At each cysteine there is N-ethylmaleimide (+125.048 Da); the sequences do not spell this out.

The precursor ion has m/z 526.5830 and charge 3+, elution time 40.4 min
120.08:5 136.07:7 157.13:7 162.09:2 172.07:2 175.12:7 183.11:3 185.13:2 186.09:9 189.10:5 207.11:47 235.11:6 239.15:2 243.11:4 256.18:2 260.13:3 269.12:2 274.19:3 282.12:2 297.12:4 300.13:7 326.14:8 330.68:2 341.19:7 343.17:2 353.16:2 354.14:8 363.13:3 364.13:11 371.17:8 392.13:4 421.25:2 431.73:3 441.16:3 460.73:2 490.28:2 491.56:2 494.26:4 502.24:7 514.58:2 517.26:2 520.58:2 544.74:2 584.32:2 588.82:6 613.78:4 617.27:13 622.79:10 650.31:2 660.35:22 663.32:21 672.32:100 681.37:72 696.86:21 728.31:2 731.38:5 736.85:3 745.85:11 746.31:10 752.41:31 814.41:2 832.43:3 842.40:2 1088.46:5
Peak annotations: [(175.12, "y1 +R"), (274.19, "y2 +V"), (502.24, "y3 +C"), (617.27, "y4 +D"), (746.31, "y5 +E"), (1088.46, "y9"), (544.74, "y9²⁺"), (622.79, "y10²⁺ +R"), (672.32, "y11²⁺ +V"), (745.85, "y12²⁺ +F"), (235.11, "b2 +SF"), (490.28, "b4 +VR"), (731.38, "b7 +PSG"), (832.43, "b8 +T"), (256.18, "y2-H2O"), (243.11, "y3-NH3²⁺"), (300.13, "y4-H2O²⁺"), (728.31, "y5-H2O"), (613.78, "y10-H2O²⁺"), (663.32, "y11-H2O²⁺"), (736.85, "y12-H2O²⁺"), (814.41, "b8-H2O"), (207.11, "a2"), (520.58, "precursor-H2O³⁺"), (120.08, "Imm-F")]
Peptide: SFVRPSGTEDCVR
P(correct): 99%
Chemical formula: C66H104N20O23S | Precursor mass error: -2.0 ppm | Explained intensity: 50% | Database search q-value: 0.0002 | Order taken from the database: P5-G7

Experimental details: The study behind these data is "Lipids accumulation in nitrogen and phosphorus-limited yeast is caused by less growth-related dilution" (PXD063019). Species in the dataset: Yarrowia lipolytica and Rhodotorula toruloides. Sample details: strain: IFO0880; material: cells; method: label-free data-dependent acquisition, Orbitrap Fusion Lumos. The digest was prepared with trypsin. Fragmentation mode: HCD.